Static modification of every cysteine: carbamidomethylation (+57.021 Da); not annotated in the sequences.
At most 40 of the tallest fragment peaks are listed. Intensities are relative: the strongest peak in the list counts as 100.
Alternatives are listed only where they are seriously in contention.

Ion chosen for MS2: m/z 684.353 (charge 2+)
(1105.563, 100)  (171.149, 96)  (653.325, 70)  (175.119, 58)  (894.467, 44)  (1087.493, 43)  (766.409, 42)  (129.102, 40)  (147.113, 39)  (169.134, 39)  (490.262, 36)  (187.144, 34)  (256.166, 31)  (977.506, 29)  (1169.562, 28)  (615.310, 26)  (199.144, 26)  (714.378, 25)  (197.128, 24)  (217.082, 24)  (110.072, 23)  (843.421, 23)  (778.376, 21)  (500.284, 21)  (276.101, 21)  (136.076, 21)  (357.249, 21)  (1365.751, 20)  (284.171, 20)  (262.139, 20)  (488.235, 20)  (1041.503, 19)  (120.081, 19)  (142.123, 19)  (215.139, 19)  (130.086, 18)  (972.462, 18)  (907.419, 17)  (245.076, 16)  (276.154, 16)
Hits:
  VVGAM(ox)QLYSVER | 99%
PTMs: oxidation on M5; Monoisotopic mass: 1366.6915 Da; Backbone bonds with an ion: 8 of 11; Residues whose order the peaks leave open: S9-E11
Fragment annotation: 136.076 [imm. Y], 171.149 [a2], 175.119 [y1], 199.144 [b2], 256.166 [b3], 276.101 [int. GAM(ox)], 490.262 [y4], 653.325 [y5], 766.409 [y6], 894.467 [y7], 977.506 [y8-CH4SO], 1041.503 [y8], 1105.563 [y10-CH4SO], 1169.562 [y10]

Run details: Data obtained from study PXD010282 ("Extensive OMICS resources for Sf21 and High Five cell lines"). Species listed for the study: Spodoptera frugiperda and Trichoplusia ni. Conditions of this sample: strain: Sf21; material: cells; extract: tryptic peptides, high pH reversed-phase prefractionated; method: MaxQuant Andromeda peak list, HCD FTMS. Protease used: trypsin. The peak lists were processed by MaxQuant, which moves fragments of known charge to their 1+ m/z.